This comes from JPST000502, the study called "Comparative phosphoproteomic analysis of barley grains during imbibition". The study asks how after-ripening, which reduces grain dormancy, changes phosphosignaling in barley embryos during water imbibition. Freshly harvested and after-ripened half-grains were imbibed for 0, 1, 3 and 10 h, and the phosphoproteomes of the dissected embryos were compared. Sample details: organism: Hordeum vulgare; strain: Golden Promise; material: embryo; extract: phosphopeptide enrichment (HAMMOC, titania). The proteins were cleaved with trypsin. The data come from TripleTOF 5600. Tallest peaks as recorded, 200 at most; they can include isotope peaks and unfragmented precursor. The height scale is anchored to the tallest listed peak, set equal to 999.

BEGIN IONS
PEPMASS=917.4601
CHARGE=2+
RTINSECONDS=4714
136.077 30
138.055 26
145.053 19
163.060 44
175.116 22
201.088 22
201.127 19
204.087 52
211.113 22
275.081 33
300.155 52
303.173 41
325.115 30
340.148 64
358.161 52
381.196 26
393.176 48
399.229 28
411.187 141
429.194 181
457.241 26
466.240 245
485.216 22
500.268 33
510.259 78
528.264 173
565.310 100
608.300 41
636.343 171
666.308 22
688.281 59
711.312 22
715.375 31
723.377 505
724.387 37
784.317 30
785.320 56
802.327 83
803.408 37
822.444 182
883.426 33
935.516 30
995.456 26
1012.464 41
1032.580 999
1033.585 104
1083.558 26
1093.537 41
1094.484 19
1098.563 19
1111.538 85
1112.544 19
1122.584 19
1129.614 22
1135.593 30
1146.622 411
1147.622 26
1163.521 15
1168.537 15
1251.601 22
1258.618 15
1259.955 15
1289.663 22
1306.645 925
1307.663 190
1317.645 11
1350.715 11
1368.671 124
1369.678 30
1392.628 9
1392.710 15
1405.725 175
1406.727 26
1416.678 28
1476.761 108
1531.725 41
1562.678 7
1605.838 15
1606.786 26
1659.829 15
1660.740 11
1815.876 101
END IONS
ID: EVEAVC(+57.02)NPIVSAVYQR - 99%
Mods: carbamidomethylation on C6 | Formula: C79H128N22O26S | Calculated monoisotopic mass: 1832.9091 Da | Intensity explained: 84% | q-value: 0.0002 | Measured neutral mass: 1832.906 Da | Residues whose order the peaks leave open: E1-V2
Assigned peaks: 175.116 y1, 303.173 y2, 466.240 y3, 565.310 y4, 636.343 y5, 723.377 y6, 822.444 y7, 935.516 y8, 1032.580 y9, 1146.622 y10, 1306.645 y11, 1405.725 y12, 1476.761 y13, 803.408 y14++, 358.161 b3, 429.194 b4, 528.264 b5, 688.281 b6, 802.327 b7, 1012.464 b9, 1111.538 b10, 1368.671 b13, 1531.725 b14, 1659.829 b15, 1129.614 y10-NH3, 340.148 b3-H2O, 411.187 b4-H2O, 510.259 b5-H2O, 784.317 b7-H2O, 785.320 b7-NH3, 995.456 b9-NH3, 1093.537 b10-H2O, 1251.601 b12-H2O, 201.127 a2, 500.268 a5, 201.088 internal EA, 275.081 internal C(+57.02)N, 300.155 internal VEA, 485.216 internal C(+57.02)NPI, 136.077 Y immonium, 724.387 y6 isotope, 1033.585 y9 isotope, 1112.544 b10 isotope, 1147.622 y10 isotope, 1369.678 b13 isotope, 1406.727 y12 isotope